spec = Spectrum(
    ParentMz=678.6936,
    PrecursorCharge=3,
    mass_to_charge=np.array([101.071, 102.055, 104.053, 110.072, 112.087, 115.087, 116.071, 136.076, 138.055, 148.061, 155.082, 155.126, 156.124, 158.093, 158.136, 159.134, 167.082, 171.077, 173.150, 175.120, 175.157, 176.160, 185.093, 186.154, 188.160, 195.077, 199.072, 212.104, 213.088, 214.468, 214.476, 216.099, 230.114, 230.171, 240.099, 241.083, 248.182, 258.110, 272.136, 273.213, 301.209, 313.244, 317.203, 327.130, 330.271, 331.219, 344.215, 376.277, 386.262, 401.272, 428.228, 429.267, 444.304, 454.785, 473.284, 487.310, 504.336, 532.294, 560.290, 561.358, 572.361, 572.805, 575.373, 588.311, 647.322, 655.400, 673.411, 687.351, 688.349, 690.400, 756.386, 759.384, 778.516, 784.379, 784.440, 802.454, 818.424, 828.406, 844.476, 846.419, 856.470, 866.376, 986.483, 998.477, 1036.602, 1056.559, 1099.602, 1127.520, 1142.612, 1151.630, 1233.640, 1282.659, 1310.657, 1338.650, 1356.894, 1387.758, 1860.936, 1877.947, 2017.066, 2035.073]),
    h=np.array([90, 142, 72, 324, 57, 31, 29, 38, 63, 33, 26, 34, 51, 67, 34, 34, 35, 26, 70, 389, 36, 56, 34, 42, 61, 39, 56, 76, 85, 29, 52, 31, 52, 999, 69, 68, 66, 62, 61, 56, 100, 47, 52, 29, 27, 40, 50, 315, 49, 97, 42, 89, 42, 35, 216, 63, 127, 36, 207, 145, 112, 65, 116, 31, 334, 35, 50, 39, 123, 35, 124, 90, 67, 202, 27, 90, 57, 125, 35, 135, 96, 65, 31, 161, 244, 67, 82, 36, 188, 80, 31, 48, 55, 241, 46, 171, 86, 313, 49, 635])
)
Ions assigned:
m/z 175.120: y1 +R
m/z 778.516: y4 +VFK[TMT6plex]
m/z 1036.602: y6 +EE
m/z 1151.630: y7 +D
m/z 1387.758: y9 +HV
m/z 317.203: b1 +[TMT6plex]-S
m/z 532.294: b3 +SQ
m/z 647.322: b4 +D
m/z 784.379: b5 +H
m/z 998.477: b7 +VD
m/z 1127.520: b8 +E
m/z 158.093: y1-NH3
m/z 756.386: a5
m/z 101.071: immonium Q
m/z 102.055: immonium E
m/z 110.072: immonium H
m/z 112.087: immonium R-NH3
m/z 230.171: tag ion
ID: [TMT6plex]-SSQDHVDEEVFK[TMT6plex]R - high
Modifications: a TMT 6/10/11-plex tag on the N-terminus and a TMT 6/10/11-plex tag on K12
Mass error: +0.3 ppm
Explained intensity: 35%
Backbone bonds with an ion: 9 of 12
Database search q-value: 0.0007
Species: Homo sapiens
Measured neutral mass: 2033.059 Da

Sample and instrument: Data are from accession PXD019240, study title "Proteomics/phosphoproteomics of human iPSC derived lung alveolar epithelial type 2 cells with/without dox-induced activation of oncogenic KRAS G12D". The sample was taken from Homo sapiens. Sample details: strain: iPSC line with NKX2-1 GFP and SFTPC tdTomato reporters; material: iPSC-derived alveolar epithelial type 2 cells; genotype: doxycycline-inducible KRAS G12D in AAVS1; extract: whole proteome; tmt mix: doxycycline vs vehicle. The protease used was trypsin. The peptides were measured on Q Exactive HF-X. Peaks come from MaxQuant's processed lists, in which most multiply charged fragments are given as 1+.